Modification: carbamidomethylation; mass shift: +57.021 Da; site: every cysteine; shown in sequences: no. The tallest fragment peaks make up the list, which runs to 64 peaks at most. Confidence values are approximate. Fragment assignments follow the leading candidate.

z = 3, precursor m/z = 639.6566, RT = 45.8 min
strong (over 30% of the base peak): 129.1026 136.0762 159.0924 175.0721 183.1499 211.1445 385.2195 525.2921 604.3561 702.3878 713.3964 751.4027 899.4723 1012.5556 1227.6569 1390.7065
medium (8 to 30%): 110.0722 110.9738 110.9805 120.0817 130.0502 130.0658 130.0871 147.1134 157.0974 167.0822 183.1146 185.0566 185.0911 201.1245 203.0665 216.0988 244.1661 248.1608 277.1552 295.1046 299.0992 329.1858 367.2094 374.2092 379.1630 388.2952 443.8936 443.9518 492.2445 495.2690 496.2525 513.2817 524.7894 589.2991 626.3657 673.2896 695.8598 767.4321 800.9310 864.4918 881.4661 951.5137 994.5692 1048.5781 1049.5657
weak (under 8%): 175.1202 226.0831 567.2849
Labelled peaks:
y1 147.1134
y2 248.1608
y3 385.2195
y4 513.2817
y5 626.3657
y6 713.3964
y7 899.4723
y8 1012.5556
y10 1227.6569
y11 1390.7065
y11 2+ 695.8598
y13 2+ 800.9310
b2 203.0665
y1-H2O 129.1026
y1-NH3 130.0871
y3-H2O 367.2094
y4-H2O 495.2690
y4-NH3 496.2525
y7-H2O 881.4661
b2-H2O 185.0566
b3-H2O 299.0992
b6-NH3 673.2896
a2 175.0721
SI-H2O internal 183.1146
PI-CO internal 183.1499
SI internal 201.1245
PI internal 211.1445
SQ internal 216.0988
IY internal 277.1552
PIY internal 374.2092
YSQ internal 379.1630
IYSQ internal 492.2445
PIYSQ internal 589.2991
PIYSQI internal 702.3878
H immonium 110.0722
Y immonium 136.0762
W immonium 159.0924
Best hit: DSNPIYSQIWSIQHTK - high, 99%
Modified residues: none | Formula: C86H129N23O27 | Organism: Homo sapiens | Neutral mass: 1915.948 Da

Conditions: Organism: Homo sapiens. Peptide fragmentation: HCD.